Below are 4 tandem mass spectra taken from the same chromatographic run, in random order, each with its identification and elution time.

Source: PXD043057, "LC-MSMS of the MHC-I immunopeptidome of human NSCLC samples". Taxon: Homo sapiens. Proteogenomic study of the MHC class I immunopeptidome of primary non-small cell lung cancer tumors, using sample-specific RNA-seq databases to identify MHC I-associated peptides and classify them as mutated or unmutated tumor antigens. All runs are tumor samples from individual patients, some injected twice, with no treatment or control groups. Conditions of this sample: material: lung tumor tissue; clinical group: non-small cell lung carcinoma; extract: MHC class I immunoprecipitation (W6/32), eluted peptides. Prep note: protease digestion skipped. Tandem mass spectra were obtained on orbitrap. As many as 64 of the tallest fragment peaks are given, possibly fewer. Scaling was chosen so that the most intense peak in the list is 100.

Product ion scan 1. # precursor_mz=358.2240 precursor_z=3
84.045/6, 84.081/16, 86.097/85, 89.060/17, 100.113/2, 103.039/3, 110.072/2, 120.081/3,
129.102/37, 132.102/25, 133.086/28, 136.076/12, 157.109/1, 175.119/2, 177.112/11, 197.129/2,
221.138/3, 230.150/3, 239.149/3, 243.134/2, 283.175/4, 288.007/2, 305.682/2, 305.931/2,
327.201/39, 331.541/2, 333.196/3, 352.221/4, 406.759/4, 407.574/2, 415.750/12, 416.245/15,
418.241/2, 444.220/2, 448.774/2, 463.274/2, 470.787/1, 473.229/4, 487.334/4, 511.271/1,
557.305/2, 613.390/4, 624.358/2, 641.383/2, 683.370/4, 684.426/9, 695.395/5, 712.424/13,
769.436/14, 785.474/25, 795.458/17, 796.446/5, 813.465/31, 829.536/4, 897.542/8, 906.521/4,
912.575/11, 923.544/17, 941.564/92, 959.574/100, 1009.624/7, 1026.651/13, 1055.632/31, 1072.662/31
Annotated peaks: 132.102 = y1; 157.109 = b2 2+; 221.138 = b3 2+; 641.383 = b5; 712.424 = b6; 813.465 = b7; 941.564 = b8; 511.271 = b4-NH3; 624.358 = b5-NH3; 695.395 = b6-NH3; 795.458 = b7-H2O; 796.446 = b7-NH3; 923.544 = b8-H2O; 613.390 = a5; 684.426 = a6; 785.474 = a7; 352.221 = precursor-H2O 3+; 1072.662 = precursor; 84.045 = Imm-Q-NH3; 84.081 = Imm-K-NH3; 86.097 = Imm-L/I
Peptide: RRQSLATKI
P(correct): 0.99
RT (min): 28.0

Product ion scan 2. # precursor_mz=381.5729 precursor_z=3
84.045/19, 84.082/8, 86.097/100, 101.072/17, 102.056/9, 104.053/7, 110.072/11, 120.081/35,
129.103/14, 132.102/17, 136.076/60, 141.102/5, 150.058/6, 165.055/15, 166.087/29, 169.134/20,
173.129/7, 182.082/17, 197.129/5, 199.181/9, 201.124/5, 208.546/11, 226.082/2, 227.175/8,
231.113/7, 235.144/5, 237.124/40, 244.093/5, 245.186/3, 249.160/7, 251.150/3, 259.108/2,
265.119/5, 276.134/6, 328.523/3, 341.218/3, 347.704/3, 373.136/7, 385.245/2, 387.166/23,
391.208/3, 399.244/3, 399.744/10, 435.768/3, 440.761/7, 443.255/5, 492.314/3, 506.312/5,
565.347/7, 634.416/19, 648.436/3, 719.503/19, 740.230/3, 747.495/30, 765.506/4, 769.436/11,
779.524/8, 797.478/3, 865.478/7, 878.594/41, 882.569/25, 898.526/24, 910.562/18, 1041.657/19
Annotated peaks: 132.102 = y1; 245.186 = y2; 779.524 = y6; 878.594 = y7; 1041.657 = y8; 265.119 = b2; 898.526 = b7; 506.312 = b8 2+; 227.175 = y2-H2O; 440.761 = b7-H2O 2+; 237.124 = a2; 251.150 = int(LH); 84.082 = Imm-K-NH3; 86.097 = Imm-L/I; 110.072 = Imm-H; 136.076 = Imm-Y
Peptide: TYVKRLHLL
P(correct): 0.99
RT (min): 59.0

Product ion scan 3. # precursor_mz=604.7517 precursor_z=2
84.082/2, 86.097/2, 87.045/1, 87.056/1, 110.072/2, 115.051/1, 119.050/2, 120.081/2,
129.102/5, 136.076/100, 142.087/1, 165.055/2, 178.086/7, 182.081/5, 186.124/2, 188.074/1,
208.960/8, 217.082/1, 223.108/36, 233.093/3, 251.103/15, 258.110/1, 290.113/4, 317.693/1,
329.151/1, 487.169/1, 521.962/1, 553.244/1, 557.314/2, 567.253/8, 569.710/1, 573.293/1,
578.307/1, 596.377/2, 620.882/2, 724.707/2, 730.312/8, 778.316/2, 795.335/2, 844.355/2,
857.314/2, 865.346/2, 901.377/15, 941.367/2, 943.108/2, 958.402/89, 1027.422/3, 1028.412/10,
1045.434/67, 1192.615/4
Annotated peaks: 182.081 = y1; 567.253 = y4; 730.312 = y5; 844.355 = y6; 901.377 = y7; 958.402 = y8; 1045.434 = y9; 251.103 = b2; 1027.422 = b9; 941.367 = y8-NH3; 1028.412 = y9-NH3; 233.093 = b2-H2O; 290.113 = b3-H2O; 223.108 = a2; 115.051 = int(GG); 87.056 = Imm-N; 136.076 = Imm-Y
Peptide: YSGGNYRDNY
P(correct): 0.99
RT (min): 30.6

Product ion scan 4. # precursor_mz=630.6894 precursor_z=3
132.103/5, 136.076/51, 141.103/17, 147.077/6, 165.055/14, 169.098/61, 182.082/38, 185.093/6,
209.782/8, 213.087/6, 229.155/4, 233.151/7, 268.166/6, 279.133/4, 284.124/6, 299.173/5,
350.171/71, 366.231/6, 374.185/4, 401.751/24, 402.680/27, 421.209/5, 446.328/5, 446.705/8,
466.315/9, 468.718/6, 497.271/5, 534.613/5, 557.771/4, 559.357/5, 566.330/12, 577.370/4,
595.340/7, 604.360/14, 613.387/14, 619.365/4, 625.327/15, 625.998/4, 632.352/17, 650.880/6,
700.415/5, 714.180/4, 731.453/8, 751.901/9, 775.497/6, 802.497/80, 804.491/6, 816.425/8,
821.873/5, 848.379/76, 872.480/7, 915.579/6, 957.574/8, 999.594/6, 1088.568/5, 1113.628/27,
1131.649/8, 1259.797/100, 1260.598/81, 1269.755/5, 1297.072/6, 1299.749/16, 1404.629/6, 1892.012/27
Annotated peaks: 182.082 = y1; 350.171 = y3; 421.209 = y4; 1088.568 = y11; 466.315 = b4; 731.453 = b7; 366.231 = b7 2+; 802.497 = b8; 401.751 = b8 2+; 915.579 = b9; 1131.649 = b11; 566.330 = b11 2+; 1299.749 = b13; 268.166 = int(PAV); 136.076 = Imm-Y
Peptide: VRPLPPAAIESPAVAAPAY
P(correct): 0.99
RT (min): 72.8